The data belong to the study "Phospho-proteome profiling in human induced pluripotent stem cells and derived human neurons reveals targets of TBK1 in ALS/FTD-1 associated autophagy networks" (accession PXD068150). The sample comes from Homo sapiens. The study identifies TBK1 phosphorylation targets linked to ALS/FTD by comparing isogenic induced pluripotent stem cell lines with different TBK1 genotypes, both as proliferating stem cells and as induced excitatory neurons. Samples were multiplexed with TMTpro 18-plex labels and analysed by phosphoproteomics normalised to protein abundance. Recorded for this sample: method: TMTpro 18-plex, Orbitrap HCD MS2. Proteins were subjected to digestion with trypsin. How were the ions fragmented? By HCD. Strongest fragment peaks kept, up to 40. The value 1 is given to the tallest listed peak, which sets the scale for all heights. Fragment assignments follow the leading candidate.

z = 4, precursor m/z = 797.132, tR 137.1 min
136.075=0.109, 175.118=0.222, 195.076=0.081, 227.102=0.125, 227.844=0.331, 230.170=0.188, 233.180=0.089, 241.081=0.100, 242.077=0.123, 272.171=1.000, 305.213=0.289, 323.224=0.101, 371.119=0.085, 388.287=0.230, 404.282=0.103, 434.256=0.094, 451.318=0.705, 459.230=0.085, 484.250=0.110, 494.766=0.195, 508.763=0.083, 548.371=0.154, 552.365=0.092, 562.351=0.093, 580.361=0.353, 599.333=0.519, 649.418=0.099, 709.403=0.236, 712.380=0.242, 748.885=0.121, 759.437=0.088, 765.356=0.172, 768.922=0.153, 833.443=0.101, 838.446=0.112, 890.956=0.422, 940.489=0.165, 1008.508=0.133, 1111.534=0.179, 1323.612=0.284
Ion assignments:
- 451.318: y1 +K[TMTpro]
- 580.361: y2 +E
- 709.403: y3 +E
- 838.446: y4 +E
- 484.250: y5++ +E
- 434.256: b1 +[TMTpro]-E
- 765.356: b4 +SED
- 599.333: b5++ +K[TMTpro]
- 712.380: b7++ +PE
- 768.922: b8++ +I
- 833.443: b9++ +E
- 890.956: b10++ +D
- 940.489: b11++ +V
- 562.351: y2-H2O
- 227.102: internal-PE
- 305.213: tag ion
Sequence: [TMTpro]-ESEDK[TMTpro]PEIEDVGS[Phospho]DEEEEK[TMTpro]
Estimated probability: 99%
Runners-up: nothing close
Chemical formula: C112[13C]21H213N24[15N]6O56P
Share of listed intensity explained: 48%
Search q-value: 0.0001
From protein: Heat shock protein HSP 90-alpha (HSP90AA1, P07900)
Position in protein: 251-269
Neutral mass: 3184.499 Da
Residues the ladder does not order: S2-D4, P6-E7, G12-D14